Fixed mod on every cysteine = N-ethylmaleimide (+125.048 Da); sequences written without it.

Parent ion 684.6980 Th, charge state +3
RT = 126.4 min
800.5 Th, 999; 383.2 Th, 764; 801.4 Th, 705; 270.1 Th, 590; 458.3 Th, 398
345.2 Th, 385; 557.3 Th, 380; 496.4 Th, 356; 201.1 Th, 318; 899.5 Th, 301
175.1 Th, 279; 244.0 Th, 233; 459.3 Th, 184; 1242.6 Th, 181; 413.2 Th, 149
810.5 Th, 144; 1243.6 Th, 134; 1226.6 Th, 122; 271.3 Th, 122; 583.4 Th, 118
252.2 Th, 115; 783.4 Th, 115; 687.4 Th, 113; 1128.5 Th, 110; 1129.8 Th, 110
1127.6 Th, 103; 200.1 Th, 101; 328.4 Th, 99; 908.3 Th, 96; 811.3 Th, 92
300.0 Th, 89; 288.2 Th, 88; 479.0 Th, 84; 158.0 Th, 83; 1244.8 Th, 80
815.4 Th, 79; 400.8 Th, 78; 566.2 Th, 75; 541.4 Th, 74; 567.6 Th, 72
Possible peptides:
- [Acetyl]-LNIISNLDCVNEVIGIR, very likely
Modifications: acetylation on the N-terminus | Formula: C89H150N24O29S | Calculated monoisotopic mass: 2051.0721 Da | Backbone bonds with an ion: 13 of 16 | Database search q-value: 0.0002 | Observed mass: 2051.072 Da
Interpreted peaks: y1 at 175.1; y2 at 288.2; y3 at 345.2; y4 at 458.3; y5 at 557.3; y7 at 800.5; y7^2+ at 400.8; y8 at 899.5; y9 at 1127.6; y10 at 1242.6; b2 at 270.1; b3 at 383.2; b4 at 496.4; b5 at 583.4; b7 at 810.5; y1-NH3 at 158.0; y7-NH3 at 783.4; b2-H2O at 252.2; b5-NH3 at 566.2; b7 isotope at 811.3; y10 isotope at 1243.6

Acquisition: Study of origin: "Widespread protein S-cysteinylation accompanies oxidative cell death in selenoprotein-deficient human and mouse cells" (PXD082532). Species listed for the study: Homo sapiens and Mus musculus. Conditions of this sample: extract: in-gel tryptic digest. Digestion of the proteins employed trypsin. Recorded with HCD fragmentation (instrument: Orbitrap Fusion Lumos). Expect fragment mass errors of up to 0.5 m/z.